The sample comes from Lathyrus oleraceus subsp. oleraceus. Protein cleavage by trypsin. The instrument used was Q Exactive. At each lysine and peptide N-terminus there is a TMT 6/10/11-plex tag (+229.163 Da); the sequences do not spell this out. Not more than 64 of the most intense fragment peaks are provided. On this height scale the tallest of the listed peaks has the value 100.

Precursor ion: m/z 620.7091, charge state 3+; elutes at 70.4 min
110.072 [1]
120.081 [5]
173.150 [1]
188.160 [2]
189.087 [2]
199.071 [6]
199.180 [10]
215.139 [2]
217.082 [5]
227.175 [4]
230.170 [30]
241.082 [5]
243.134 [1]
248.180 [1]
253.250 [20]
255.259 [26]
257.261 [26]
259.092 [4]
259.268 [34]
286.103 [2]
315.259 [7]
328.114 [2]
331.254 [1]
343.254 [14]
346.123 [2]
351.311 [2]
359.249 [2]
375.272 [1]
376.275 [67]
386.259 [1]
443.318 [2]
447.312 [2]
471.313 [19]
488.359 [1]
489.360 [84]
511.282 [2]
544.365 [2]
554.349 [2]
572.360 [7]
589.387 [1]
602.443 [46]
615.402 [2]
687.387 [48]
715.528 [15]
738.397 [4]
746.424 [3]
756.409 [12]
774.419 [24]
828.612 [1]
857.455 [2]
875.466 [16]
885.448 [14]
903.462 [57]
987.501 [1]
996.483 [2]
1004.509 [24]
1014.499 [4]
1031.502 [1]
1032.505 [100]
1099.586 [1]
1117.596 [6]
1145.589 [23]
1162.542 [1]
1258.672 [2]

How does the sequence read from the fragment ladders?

At charge 3+, a precursor m/z of 620.7091 gives a neutral mass of 1859.105 Da.

y series, reading in from the C-terminus, initial value water plus a proton (19.018):
y1 376.275: +357.257 = K(+229.16)
y2 489.360: +113.085 = L/I
y3 602.443: +113.083 = L/I
y4 715.528: +113.085 = L/I
y5 828.612: +113.084 = L/I
Subtract the last y ion from the whole peptide (MH+): 1031.50 = a gap (residues unknown)

b-ion ladder, read starting at the N-terminus, from a single proton (1.007):
b1 343.254: +342.247 = L/I with the terminal +229.16
b2 471.313: +128.059 = Q
b3 572.360: +101.047 = T
b4 687.387: +115.027 = D
b5 774.419: +87.032 = S
b6 903.462: +129.043 = E
b7 1032.505: +129.043 = E
b8 1145.589: +113.084 = L/I
b9 1258.672: +113.083 = L/I
Beyond the last b ion, up to the whole peptide (MH+, less water): 583.43 = a gap (residues unknown)

We match the spectrum to IQTDSEELLIIK, calculated mass 1859.102 Da. Caveat: nothing in these steps tells L from I.

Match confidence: 99%
What each peak is:
* 376.28 = y1 +K
* 489.36 = y2 +I
* 602.44 = y3 +I
* 715.53 = y4 +L
* 828.61 = y5 +L
* 343.25 = b1 +I
* 471.31 = b2 +Q
* 572.36 = b3 +T
* 687.39 = b4 +D
* 774.42 = b5 +S
* 903.46 = b6 +E
* 1032.51 = b7 +E
* 1145.59 = b8 +L
* 1258.67 = b9 +L
* 359.25 = y1-17
* 554.35 = b3-18
* 756.41 = b5-18
* 885.45 = b6-18
* 1014.50 = b7-18
* 315.26 = a1
* 443.32 = a2
* 544.37 = a3
* 746.42 = a5
* 875.47 = a6
* 1004.51 = a7
* 1117.60 = a8
* 189.09 = int TD-28
* 199.07 = int TD-18
* 199.18 = int LL-28
* 215.14 = int EL-28
* 217.08 = int TD
* 227.18 = int LL
* 241.08 = int EE-18
* 243.13 = int EL
* 259.09 = int EE
* 328.11 = int SEE-18
* 346.12 = int SEE
* 230.17 = whole tag